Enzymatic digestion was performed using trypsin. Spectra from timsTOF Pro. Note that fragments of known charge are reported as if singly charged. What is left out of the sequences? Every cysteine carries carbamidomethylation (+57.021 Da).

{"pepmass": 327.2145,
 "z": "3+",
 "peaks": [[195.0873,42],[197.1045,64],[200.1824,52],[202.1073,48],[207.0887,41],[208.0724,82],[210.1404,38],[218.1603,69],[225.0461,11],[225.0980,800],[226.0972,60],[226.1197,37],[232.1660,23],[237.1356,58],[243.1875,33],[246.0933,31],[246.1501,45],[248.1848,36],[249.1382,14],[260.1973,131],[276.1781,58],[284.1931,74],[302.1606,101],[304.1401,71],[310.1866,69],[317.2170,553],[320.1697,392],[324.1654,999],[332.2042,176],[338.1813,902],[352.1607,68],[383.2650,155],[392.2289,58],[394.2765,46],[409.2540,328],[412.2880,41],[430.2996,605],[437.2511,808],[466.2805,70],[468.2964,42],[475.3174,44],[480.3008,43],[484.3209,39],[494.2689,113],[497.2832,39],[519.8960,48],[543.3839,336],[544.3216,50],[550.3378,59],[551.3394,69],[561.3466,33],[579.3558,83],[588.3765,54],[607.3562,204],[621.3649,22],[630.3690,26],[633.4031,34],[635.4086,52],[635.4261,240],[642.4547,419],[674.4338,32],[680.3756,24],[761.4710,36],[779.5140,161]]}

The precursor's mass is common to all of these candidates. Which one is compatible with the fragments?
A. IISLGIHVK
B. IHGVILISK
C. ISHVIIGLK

Answer: C (ISHVIIGLK). A count of matched b and y ions gives 1 for A, 1 for B and 9 for C.

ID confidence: confident
Explained peaks: 197.1045: int. SH-CO | 207.0887: int. SH-H2O | 225.0980: int. SH | 237.1356: int. HV | 260.1973: y2 | 310.1866: a3 | 317.2170: y3 | 320.1697: b3-H2O | 324.1654: int. SHV | 338.1813: b3 | 383.2650: int. VIIG | 409.2540: a4 | 430.2996: y4 | 437.2511: b4 | 543.3839: y5 | 550.3378: b5 | 642.4547: y6 | 779.5140: y7